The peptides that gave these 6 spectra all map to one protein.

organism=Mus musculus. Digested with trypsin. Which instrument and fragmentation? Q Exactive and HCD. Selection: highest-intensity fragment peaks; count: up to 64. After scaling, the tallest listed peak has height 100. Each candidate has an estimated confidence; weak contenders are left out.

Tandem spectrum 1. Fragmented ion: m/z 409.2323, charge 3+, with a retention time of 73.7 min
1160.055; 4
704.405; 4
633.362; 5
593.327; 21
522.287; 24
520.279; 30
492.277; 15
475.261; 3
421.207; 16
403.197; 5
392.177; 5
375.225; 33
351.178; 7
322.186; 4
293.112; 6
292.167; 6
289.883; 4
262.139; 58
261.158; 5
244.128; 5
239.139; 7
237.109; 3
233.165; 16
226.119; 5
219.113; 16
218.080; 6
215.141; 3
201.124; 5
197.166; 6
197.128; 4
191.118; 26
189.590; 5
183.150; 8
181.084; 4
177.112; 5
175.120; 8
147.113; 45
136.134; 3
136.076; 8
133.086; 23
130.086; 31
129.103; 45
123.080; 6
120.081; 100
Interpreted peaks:
* 120.08 = immonium F
* 129.10 = y_1-H2O
* 130.09 = y_1-NH3
* 136.08 = immonium Y
* 147.11 = y_1
* 191.12 = internal-AF-CO
* 219.11 = internal-AF
* 233.17 = internal-FL-CO
* 244.13 = y_2-H2O
* 261.16 = internal-FL
* 262.14 = y_2
* 292.17 = b_2
* 293.11 = internal-YE
* 375.23 = y_3
* 403.20 = b_3-H2O
* 421.21 = b_3
* 520.28 = b_4
* 522.29 = y_4
* 593.33 = y_5
* 633.36 = b_5
* 704.41 = b_6
Best candidate: KYEVLAFLDK 0.99

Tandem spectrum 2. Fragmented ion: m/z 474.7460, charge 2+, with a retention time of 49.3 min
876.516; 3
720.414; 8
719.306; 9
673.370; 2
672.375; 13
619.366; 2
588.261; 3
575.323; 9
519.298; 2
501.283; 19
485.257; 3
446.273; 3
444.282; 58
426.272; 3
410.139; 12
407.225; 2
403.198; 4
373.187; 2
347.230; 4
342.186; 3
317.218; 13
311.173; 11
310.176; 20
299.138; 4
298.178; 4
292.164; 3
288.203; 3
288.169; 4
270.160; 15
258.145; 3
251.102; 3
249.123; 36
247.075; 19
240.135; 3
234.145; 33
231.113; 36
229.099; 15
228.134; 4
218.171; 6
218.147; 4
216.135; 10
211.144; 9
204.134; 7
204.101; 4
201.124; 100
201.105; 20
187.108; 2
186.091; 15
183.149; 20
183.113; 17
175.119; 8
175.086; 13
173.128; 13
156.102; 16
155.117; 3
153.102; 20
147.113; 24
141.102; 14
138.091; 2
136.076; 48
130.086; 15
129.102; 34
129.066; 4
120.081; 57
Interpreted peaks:
* 120.08 = immonium F
* 129.10 = y_1-H2O
* 130.09 = y_1-NH3
* 147.11 = y_1
* 216.14 = y_2-H2O
* 234.15 = y_2
* 249.12 = a_2
* 298.18 = internal-PIS
* 342.19 = internal-MPI
* 347.23 = y_3
* 426.27 = y_4-H2O
* 444.28 = y_4
* 575.32 = y_5
* 672.38 = y_6
Best candidate: EFPMPISK 0.99

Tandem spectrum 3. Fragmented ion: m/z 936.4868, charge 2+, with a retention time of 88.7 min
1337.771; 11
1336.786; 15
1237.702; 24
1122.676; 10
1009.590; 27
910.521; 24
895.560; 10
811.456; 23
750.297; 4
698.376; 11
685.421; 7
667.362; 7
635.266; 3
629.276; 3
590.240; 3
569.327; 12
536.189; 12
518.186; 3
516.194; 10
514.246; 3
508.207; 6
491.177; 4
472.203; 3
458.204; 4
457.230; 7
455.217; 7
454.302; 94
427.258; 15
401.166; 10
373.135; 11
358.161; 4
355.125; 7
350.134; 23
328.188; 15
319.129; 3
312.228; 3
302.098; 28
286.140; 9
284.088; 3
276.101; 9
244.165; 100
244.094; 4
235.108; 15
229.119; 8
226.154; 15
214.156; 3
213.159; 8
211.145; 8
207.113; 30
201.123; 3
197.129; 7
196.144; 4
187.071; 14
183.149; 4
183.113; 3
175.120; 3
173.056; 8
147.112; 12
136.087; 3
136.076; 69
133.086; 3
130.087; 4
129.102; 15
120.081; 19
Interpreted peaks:
* 129.10 = y_1-H2O
* 130.09 = y_1-NH3
* 136.08 = immonium Y
* 147.11 = y_1
* 173.06 = internal-DG
* 183.15 = internal-PL-CO
* 187.07 = internal-AD
* 201.12 = internal-EV-CO
* 207.11 = a_2
* 211.15 = internal-PL
* 213.16 = internal-IV
* 226.15 = y_2-H2O
* 229.12 = internal-EV
* 235.11 = b_2
* 244.09 = internal-ADG
* 244.17 = y_2
* 284.09 = internal-DGE-H2O
* 286.14 = internal-GEV
* 302.10 = internal-DGE
* 312.23 = internal-IVV
* 328.19 = internal-VDI
* 350.13 = b_3
* 358.16 = internal-LED
* 373.14 = internal-ADGE
* 401.17 = internal-DGEV
* 427.26 = internal-VDIV
* 454.30 = y_4
* 457.23 = internal-EVDI
* 518.19 = b_5-H2O
* 569.33 = y_5
* 635.27 = b_6
* 698.38 = y_6
* 750.30 = b_7
* 811.46 = y_7
* 910.52 = y_8
* 1009.59 = y_9
* 1122.68 = y_10
* 1237.70 = y_11
* 1336.79 = y_12
Best candidate: YADGEVDIVVLEDPLPK 0.99

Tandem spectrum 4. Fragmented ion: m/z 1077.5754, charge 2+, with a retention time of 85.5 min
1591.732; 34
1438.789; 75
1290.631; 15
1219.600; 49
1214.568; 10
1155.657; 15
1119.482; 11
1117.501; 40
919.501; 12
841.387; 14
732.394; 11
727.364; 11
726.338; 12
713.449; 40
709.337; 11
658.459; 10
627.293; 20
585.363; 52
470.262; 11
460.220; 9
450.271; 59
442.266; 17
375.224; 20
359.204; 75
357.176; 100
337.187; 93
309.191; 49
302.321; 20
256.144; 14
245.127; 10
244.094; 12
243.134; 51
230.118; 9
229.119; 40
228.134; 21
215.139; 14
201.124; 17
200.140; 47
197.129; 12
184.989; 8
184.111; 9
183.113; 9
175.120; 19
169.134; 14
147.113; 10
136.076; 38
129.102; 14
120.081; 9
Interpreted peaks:
* 129.10 = y_1-H2O
* 147.11 = y_1
* 215.14 = a_2
* 243.13 = b_2
* 357.18 = b_3
* 375.22 = y_3
* 442.27 = a_4
* 470.26 = b_4
* 585.36 = y_5
* 627.29 = internal-PWSQQ
* 713.45 = y_6
* 1155.66 = y_10
* 1214.57 = b_10
* 1438.79 = y_12
Best candidate: LENIMDPWSQQVKPILDK 0.90

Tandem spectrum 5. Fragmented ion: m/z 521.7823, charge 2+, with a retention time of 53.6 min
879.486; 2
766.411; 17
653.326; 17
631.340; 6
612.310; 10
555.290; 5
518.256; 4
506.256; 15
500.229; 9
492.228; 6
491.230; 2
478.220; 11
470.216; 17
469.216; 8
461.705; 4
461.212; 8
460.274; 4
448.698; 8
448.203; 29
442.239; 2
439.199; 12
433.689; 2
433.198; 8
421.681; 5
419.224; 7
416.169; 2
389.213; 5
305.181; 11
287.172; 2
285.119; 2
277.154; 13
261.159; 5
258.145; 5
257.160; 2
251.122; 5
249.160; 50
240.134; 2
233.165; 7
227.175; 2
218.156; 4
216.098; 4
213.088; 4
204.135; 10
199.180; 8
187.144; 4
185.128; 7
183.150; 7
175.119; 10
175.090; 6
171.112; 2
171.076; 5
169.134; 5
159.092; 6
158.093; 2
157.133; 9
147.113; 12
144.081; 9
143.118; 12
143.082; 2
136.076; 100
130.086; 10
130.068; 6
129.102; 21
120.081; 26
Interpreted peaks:
* 120.08 = immonium F
* 129.10 = y_1-H2O
* 130.09 = y_1-NH3
* 136.08 = immonium Y
* 147.11 = y_1
* 199.18 = internal-LL-CO
* 204.14 = y_2
* 216.10 = internal-NT
* 227.18 = internal-LL
* 233.17 = internal-LF-CO
* 249.16 = a_2
* 261.16 = internal-LF
* 277.15 = b_2
* 287.17 = y_3-H2O
* 305.18 = y_3
* 419.22 = y_4
* 506.26 = y_5
* 653.33 = y_6
* 766.41 = y_7
* 879.49 = y_8
Best candidate: YLLFSNTGK 0.99

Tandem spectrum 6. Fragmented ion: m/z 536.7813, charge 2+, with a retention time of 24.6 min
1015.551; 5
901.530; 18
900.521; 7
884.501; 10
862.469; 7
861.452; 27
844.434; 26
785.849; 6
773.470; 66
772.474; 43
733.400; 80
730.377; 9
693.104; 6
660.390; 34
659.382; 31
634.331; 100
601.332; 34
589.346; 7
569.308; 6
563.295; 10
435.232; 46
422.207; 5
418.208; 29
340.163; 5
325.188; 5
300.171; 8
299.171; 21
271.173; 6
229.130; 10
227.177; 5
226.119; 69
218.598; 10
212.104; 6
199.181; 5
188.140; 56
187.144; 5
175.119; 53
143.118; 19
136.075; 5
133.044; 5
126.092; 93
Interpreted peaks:
* 136.08 = immonium Y
* 175.12 = y_1
* 212.10 = b_3
* 299.17 = internal-QVA
* 325.19 = internal-PQV
* 340.16 = b_4
* 418.21 = y_3-NH3
* 422.21 = b_5-NH3
* 435.23 = y_3
* 563.30 = y_4
* 634.33 = y_5
* 733.40 = y_6
* 844.43 = y_7-NH3
* 861.45 = y_7
Best candidate: GGPQVAQPYR 0.99

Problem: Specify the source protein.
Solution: Amine oxidase (Aoc1l3, Q6WIZ7).

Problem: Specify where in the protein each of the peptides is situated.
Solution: KYEVLAFLDK (84-93), YADGEVDIVVLEDPLPK (258-274), EFPMPISK (308-315), GGPQVAQPYR (334-343), LENIMDPWSQQVKPILDK (640-657), YLLFSNTGK (677-685).

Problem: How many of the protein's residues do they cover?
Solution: Residue count: 72 covered of 820 total (9%).